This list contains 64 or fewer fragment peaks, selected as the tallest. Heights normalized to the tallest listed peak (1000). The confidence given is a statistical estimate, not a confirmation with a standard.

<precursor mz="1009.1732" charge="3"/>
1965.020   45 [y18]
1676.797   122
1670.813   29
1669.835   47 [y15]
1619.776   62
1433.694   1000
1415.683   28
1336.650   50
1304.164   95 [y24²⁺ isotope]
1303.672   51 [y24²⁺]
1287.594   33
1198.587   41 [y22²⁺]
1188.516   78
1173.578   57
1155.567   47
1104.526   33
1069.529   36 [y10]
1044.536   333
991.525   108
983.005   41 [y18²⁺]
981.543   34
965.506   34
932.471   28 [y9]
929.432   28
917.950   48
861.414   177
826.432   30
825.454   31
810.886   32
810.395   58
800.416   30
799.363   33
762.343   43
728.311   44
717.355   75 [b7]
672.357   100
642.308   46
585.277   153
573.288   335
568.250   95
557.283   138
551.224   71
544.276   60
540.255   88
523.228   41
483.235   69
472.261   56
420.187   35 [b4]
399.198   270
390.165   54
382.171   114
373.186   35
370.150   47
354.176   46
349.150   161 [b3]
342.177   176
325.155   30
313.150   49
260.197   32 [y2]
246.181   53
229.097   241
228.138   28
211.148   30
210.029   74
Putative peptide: ANYAPISTNEPVVSVDWLHSNLGDADIK, fairly high, 90%
Modified residues: none; Molecular formula: C134H205N35O45; Theoretical neutral mass: 3024.4829 Da; Precursor mass error: +4.9 ppm; Explained intensity: 12%; Backbone bonds with an ion: 9 of 27; Measured neutral mass: 3024.498 Da; Order not shown by the fragments: A1-Y3, P5-I6, T8-E10, P11-V13, S14-L18, S20-D26, I27-K28
Apparently also in the isolation window: NNLGWPYEPFQVPDDVK, charge 2, m/z 1009.49; its peaks: 246.181 = y2, 342.177 = b3, 399.198 = b4, 573.288 = y5, 585.277 = b5, 672.357 = y6, 800.416 = y7, 1044.536 = y9, 1173.578 = y10, 1336.650 = y11, 1433.694 = y12, 1619.776 = y13, 1676.797 = y14

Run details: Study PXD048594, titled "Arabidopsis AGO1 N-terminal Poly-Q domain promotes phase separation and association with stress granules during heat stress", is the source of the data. The sample material stems from Arabidopsis thaliana. The sample: material: seedlings, GFP immunoprecipitate. The protease used was trypsin. The instrument was Q Exactive Plus.